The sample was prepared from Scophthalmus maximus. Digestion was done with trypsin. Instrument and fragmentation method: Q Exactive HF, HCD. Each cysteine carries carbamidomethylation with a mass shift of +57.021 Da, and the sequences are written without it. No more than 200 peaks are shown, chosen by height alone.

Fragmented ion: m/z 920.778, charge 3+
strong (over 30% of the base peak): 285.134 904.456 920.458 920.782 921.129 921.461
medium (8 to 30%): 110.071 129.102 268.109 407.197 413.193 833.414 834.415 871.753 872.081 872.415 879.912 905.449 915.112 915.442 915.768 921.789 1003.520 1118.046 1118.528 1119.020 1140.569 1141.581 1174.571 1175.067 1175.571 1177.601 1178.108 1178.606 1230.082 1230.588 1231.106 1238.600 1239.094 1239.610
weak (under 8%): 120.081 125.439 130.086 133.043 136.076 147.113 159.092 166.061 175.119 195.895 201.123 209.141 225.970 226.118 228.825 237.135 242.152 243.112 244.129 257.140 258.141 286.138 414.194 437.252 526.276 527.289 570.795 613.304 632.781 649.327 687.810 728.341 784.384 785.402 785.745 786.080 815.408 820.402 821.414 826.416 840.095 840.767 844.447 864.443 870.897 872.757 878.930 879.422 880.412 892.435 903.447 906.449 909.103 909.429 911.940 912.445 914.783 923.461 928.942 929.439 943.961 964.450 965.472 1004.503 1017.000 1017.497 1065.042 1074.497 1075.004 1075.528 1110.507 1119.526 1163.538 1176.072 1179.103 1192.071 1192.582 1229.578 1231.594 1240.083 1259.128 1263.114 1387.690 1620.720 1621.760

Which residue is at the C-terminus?
R, arginine.

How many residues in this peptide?
Length: 23 residues.

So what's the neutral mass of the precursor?
Computed: 2759.312 Da. Method: (m/z − 1.00728) × 3.

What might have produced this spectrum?
  FHQLSDFEQNQFVHVAPSPDVYR, confident

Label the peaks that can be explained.
110.071	Imm-H
120.081	Imm-F
136.076	Imm-Y
175.119	y1
201.123	int LS
209.141	int VH-28
237.135	int VH
242.152	int QL
257.140	a2
258.141	a2 iso1
285.134	b2
286.138	b2 iso1
413.193	b3
414.194	b3 iso1
437.252	y3
526.276	b4
570.795	y10^2+
613.304	b5
649.327	y5
687.810	b11^2+
728.341	b6
815.408	y7-18
833.414	y7
834.415	y7 iso1
870.897	b14-17^2+
871.753	y22^3+
872.081	y22^3+ iso1
872.415	y22^3+ iso2
872.757	y22^3+ iso3
878.930	y15^2+
879.422	b14^2+
904.456	y8
914.783	precursor-18^3+
915.112	precursor-18^3+ iso1
915.442	precursor-18^3+ iso2
915.768	precursor-18^3+ iso3
920.782	precursor^3+
928.942	b15^2+
929.439	b15^2+ iso1
964.450	b16^2+
1003.520	y9
1017.000	y17^2+
1017.497	y17^2+ iso1
1074.497	y18^2+
1075.004	y18^2+ iso1
1118.046	y19^2+
1140.569	y10
1141.581	y10 iso1
1174.571	y20^2+
1175.067	y20^2+ iso1
1175.571	y20^2+ iso2
1176.072	y20^2+ iso3
1229.578	y21-18^2+
1230.082	y21-17^2+
1230.588	y21-17^2+ iso1
1238.600	y21^2+
1239.094	y21^2+ iso1
1620.720	b13